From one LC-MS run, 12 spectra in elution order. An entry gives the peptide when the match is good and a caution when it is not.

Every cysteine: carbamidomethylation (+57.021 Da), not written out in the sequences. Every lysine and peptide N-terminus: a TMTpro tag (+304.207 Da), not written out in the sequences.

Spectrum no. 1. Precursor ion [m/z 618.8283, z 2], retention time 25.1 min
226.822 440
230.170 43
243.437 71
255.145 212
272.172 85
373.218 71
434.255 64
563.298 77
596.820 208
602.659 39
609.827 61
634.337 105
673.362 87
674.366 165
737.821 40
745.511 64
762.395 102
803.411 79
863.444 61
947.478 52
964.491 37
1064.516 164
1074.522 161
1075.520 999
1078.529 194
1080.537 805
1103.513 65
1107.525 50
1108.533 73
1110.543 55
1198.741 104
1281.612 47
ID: EEAQTTPR as its M+1 isotope
Certainty: 0.80
Lower-ranked matches: something else - 0.20
Measured neutral mass: 1235.642 Da (M+1 peak)
Fragment annotation:
272.172  y2+
373.218  y3+
673.362  y6+
434.255  b1+
563.298  b2+
634.337  b3+
762.395  b4+
863.444  b5+
964.491  b6+
255.145  y2-NH3+
674.366  y6+ iso1

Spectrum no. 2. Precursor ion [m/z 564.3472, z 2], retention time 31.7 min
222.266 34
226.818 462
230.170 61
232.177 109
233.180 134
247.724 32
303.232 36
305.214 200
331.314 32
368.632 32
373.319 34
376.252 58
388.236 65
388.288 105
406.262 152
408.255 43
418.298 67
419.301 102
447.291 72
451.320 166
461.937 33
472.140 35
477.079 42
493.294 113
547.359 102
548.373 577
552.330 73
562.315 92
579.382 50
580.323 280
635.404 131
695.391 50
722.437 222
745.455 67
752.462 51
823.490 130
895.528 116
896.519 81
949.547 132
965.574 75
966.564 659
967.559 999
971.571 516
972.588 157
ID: not identified
Measured neutral mass: 1126.680 Da

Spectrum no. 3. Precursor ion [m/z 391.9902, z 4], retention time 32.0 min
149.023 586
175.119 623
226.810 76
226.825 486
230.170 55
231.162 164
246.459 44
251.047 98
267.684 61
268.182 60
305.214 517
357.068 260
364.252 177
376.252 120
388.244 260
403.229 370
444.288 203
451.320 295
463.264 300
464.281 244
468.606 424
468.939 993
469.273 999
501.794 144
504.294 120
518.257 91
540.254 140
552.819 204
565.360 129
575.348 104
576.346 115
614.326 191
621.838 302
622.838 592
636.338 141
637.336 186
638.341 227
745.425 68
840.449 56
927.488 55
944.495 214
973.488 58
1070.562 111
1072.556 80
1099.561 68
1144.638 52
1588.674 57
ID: RPGKDLDR
Certainty: 0.75
Lower-ranked matches: something else - 0.25
Measured neutral mass: 1563.932 Da
Fragment annotation:
175.119  y1+
403.229  y3+
518.257  y4+
504.294  y6++
552.819  y7++
231.162  b1++
388.244  b5+++
464.281  b7+++
305.214  whole tag

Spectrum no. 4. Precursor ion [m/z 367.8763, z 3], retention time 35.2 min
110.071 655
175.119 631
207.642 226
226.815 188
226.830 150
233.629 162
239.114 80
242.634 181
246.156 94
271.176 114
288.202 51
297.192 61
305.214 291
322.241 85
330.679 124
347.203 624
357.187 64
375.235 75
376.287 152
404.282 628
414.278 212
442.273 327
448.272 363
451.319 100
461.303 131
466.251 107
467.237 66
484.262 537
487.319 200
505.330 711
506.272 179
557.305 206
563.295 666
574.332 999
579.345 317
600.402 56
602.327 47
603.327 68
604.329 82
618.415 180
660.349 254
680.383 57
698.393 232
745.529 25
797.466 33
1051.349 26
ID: HPGMSLR
Certainty: 0.98
Lower-ranked matches: none
Precursor mass error: -1.3 ppm; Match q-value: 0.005; Measured neutral mass: 1100.607 Da
Fragment annotation:
175.119  y1+
288.202  y2+
375.235  y3+
506.272  y4+
563.295  y5+
660.349  y6+
330.679  y6++
442.273  b1+
271.176  y2-NH3+
414.278  a1+
110.071  H immonium
305.214  whole tag

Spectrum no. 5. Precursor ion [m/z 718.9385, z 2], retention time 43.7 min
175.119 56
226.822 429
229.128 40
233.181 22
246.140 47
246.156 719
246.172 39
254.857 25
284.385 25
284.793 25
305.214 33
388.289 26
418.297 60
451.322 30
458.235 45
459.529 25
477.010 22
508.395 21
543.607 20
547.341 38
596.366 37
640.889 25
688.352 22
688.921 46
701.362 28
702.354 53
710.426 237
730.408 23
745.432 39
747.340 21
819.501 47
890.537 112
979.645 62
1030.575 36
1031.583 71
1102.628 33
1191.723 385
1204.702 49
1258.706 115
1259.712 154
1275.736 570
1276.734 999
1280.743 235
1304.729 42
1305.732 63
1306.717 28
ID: LEKPDAR
Certainty: 0.55
Lower-ranked matches: something else - 0.45
Measured neutral mass: 1435.862 Da
Fragment annotation:
175.119  y1+
246.156  y2+
458.235  y4+
890.537  y5+
418.297  b1+
547.341  b2+
979.645  b3+
1191.723  b5+
596.366  b5++
229.128  y2-NH3+
710.426  prec-NH3++
305.214  whole tag

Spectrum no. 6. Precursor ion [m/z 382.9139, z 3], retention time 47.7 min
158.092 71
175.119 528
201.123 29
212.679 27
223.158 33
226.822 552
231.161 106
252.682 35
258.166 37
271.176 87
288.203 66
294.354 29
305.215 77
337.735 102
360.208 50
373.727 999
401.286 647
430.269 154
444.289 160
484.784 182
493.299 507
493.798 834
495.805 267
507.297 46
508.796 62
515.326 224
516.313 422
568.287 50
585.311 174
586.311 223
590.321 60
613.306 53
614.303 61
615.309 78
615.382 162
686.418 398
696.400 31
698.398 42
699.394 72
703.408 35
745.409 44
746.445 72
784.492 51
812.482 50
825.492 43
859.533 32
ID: RAVDILR
Certainty: 0.95
Lower-ranked matches: none
Precursor mass error: -0.6 ppm; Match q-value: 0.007; Measured neutral mass: 1145.720 Da
Fragment annotation:
175.119  y1+
288.203  y2+
401.286  y3+
516.313  y4+
615.382  y5+
686.418  y6+
231.161  b1++
746.445  b4+
373.727  b4++
859.533  b5+
430.269  b5++
158.092  y1-NH3+
271.176  y2-NH3+
515.326  b2-NH3+
258.166  b2-NH3++
305.215  whole tag

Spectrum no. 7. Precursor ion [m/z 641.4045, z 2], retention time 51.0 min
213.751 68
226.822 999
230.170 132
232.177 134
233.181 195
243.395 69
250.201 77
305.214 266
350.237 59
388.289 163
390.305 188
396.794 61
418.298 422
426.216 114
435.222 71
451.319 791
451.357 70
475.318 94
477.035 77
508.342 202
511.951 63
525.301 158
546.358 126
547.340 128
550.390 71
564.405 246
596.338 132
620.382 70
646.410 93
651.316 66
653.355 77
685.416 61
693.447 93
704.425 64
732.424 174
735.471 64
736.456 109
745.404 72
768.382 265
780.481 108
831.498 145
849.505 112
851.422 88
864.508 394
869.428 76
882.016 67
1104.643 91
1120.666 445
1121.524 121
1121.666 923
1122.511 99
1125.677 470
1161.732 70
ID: IGAGEVK
Certainty: 0.40
Lower-ranked matches: something else - 0.60
Measured neutral mass: 1280.794 Da
Fragment annotation:
451.319  y1+
550.390  y2+
736.456  y4+
864.508  y6+
418.298  b1+
475.318  b2+
546.358  b3+
732.424  b5+
831.498  b6+
390.305  a1+
704.425  a5+
305.214  whole tag

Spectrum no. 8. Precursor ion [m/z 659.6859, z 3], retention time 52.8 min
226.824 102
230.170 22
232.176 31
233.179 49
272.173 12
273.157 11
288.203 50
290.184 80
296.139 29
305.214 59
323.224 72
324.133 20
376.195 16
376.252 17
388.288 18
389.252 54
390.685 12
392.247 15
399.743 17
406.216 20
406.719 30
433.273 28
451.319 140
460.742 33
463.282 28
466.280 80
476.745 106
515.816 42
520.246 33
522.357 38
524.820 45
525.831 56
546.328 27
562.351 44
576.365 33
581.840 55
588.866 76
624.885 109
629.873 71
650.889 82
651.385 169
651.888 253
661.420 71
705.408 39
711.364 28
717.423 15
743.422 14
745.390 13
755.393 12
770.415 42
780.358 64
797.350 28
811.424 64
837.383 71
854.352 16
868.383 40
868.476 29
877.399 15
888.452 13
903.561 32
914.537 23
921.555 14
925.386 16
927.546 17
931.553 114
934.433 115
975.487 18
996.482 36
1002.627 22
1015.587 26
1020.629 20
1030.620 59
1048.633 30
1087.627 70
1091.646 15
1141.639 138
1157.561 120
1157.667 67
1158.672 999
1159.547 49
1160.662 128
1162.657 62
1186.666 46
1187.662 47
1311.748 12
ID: TGVVHGFSGSLQQAER
Certainty: 0.65
Lower-ranked matches: something else - 0.35
Measured neutral mass: 1976.036 Da
Fragment annotation:
888.452  y8+
975.487  y9+
463.282  b2+
562.351  b3+
661.420  b4+
399.743  b5++
305.214  whole tag

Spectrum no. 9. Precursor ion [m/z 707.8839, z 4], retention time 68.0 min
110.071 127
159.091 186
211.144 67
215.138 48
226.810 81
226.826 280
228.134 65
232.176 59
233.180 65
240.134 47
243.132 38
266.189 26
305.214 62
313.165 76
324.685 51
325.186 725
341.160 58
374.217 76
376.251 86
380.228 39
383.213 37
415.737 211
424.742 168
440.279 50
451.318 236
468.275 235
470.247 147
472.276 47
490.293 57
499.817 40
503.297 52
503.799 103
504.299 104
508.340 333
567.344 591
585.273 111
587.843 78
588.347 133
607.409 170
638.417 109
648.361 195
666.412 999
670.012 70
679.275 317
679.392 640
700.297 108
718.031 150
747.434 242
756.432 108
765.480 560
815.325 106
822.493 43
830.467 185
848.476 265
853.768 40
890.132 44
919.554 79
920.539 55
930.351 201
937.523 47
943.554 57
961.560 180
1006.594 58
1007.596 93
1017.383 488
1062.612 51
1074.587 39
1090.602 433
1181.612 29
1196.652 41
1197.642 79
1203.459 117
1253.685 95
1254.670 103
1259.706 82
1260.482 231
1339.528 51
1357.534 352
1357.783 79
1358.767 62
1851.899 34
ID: DRPIVIMLDPGHGGEDSGAVGK
Certainty: 0.85
Lower-ranked matches: something else - 0.15
Precursor mass error: -2.9 ppm; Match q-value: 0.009; Measured neutral mass: 2827.506 Da
Fragment annotation:
451.318  y1+
508.340  y2+
607.409  y3+
822.493  y6+
937.523  y7+
499.817  b6++
1357.783  b9+
679.392  b9++
756.432  b11++
110.071  H immonium
305.214  whole tag
Probably mixed in: YVVVPGWSDDDDSAHR, charge 3, m/z 708.01; its peaks: y3+ 383.213, y4+ 470.247, b2+ 567.344, y5+ 585.273, b3+ 666.412, y6+ 700.297, b4+ 765.480, y7+ 815.325, b6+ 919.554, y8+ 930.351, y9+ 1017.383, y10+ 1203.459, y11+ 1260.482, y12+ 1357.534

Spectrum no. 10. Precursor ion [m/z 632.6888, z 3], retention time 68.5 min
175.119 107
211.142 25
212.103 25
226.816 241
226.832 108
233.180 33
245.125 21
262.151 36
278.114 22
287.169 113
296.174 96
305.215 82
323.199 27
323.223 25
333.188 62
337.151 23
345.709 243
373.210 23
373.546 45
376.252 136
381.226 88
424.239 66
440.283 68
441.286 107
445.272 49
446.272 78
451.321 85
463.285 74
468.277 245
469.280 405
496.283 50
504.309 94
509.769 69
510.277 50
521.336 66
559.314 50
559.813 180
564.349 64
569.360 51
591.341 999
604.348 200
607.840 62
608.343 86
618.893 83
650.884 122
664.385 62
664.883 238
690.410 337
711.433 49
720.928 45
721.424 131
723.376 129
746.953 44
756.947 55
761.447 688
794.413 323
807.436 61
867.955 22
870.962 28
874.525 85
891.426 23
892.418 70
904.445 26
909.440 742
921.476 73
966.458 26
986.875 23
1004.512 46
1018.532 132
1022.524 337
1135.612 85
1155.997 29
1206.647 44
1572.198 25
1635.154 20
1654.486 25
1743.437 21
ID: ASQVAILNANYIASR as its M+1 isotope
Certainty: 0.90
Lower-ranked matches: none
Measured neutral mass: 1895.045 Da (M+1 peak)
Fragment annotation:
175.119  y1+
262.151  y2+
333.188  y3+
446.272  y4+
723.376  y6+
794.413  y7+
376.252  b1+
463.285  b2+
591.341  b3+
690.410  b4+
761.447  b5+
874.525  b6+
245.125  y2-NH3+
891.426  y8-NH3+
1004.512  y9-NH3+
445.272  b2-H2O+
305.215  whole tag
Probably mixed in: RRDDTAVPLLAPNQDIYLR, charge 4, m/z 633.36; its peaks: y4+ 564.349, y6+ 807.436, y7+ 921.476, y8+ 1018.532

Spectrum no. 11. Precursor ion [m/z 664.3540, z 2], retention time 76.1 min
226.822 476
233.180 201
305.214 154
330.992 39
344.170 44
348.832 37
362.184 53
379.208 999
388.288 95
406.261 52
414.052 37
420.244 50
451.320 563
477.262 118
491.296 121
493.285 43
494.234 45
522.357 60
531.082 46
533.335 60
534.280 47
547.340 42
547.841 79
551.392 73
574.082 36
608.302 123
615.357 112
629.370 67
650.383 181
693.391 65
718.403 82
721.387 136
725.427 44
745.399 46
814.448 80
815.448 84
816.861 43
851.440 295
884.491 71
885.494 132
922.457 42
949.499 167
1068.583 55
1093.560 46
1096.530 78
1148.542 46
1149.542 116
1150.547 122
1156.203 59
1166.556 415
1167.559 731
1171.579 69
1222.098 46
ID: GDMLLDGFR
Certainty: 0.75
Lower-ranked matches: something else - 0.25
Measured neutral mass: 1326.693 Da
Fragment annotation:
379.208  y3+
494.234  y4+
851.440  y7+
477.262  b2+
608.302  b3+
721.387  b4+
949.499  b6+
362.184  y3-NH3+
693.391  a4+
305.214  whole tag

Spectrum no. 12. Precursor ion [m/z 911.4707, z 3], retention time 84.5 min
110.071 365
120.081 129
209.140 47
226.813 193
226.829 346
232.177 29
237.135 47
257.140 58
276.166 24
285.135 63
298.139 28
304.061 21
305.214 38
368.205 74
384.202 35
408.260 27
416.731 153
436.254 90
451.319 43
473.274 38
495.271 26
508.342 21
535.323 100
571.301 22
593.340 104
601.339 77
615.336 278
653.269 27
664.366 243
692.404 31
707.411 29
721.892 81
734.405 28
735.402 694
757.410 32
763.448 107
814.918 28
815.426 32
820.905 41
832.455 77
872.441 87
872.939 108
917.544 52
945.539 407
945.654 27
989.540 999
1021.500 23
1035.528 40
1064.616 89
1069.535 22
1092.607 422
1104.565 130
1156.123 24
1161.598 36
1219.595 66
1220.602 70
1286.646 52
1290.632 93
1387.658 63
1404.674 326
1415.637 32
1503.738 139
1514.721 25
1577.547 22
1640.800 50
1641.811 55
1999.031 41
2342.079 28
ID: MVQAPIFHVNADDPEAVAFVTR as its M+1 isotope
Certainty: 0.90
Lower-ranked matches: none
Measured neutral mass: 2731.390 Da (M+1 peak)
Fragment annotation:
276.166  y2+
593.340  y5+
692.404  y6+
763.448  y7+
989.540  y9+
495.271  y9++
1104.565  y10+
1219.595  y11+
1290.632  y12+
1404.674  y13+
1503.738  y14+
1640.800  y15+
820.905  y15++
436.254  b1+
535.323  b2+
1387.658  y13-NH3+
408.260  a1+
209.140  HV-CO internal
237.135  HV internal
257.140  FH-CO internal
285.135  FH internal
298.139  PEA internal
384.202  FHV internal
110.071  H immonium
120.081  F immonium
305.214  whole tag
1220.602  y11+ iso1
1641.811  y15+ iso1

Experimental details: The digest was prepared with trypsin. Data were collected on Orbitrap Fusion Lumos.